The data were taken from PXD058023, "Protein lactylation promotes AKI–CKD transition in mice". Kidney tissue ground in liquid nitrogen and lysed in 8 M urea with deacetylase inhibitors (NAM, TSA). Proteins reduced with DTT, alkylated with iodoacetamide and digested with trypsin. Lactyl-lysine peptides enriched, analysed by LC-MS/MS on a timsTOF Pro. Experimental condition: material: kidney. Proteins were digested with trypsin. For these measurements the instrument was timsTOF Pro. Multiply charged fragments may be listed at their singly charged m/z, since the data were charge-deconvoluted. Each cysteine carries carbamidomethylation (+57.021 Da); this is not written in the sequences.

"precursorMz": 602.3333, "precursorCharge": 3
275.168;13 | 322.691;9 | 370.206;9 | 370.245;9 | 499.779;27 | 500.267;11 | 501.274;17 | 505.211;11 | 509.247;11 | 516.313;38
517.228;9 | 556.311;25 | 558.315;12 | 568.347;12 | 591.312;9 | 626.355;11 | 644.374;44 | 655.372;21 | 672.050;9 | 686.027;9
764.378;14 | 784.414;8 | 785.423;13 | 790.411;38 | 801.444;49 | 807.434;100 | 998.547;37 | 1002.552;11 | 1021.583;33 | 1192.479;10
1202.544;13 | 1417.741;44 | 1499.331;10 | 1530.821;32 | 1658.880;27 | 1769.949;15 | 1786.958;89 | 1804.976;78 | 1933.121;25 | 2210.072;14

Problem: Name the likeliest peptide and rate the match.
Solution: KLQGEVEK(+86.04)YQQLQK
Conf.: 0.90

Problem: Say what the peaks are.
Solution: 275.168 -> y2; 322.691 -> y5^2; 370.206 -> int. QQL; 370.245 -> b3; 499.779 -> b8^2; 516.313 -> y4; 556.311 -> b5; 644.374 -> y5; 655.372 -> b6; 784.414 -> b7; 790.411 -> y6-NH3; 807.434 -> y6; 998.547 -> b8; 1021.583 -> y7; 1417.741 -> b11; 1530.821 -> b12; 1658.880 -> b13; 1804.976 -> p